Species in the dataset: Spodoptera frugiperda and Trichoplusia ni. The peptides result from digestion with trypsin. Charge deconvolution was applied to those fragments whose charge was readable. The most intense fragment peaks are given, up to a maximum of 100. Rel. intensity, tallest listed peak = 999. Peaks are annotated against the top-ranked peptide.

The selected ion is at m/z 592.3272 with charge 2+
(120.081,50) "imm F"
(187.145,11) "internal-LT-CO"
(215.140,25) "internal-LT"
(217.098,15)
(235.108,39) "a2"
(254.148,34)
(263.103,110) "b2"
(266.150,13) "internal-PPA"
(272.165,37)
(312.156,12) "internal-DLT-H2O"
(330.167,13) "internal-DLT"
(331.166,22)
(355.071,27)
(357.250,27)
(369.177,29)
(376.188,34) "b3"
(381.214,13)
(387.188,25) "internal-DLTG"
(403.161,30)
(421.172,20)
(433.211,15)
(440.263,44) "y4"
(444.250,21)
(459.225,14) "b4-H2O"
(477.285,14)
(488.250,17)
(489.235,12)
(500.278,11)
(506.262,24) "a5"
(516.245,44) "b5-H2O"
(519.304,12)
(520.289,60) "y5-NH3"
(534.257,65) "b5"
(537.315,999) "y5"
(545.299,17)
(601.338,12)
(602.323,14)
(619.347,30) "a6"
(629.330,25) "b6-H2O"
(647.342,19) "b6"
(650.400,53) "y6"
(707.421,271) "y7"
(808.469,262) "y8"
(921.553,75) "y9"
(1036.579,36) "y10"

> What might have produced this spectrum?
* FDLTGIPPAPR (0.99)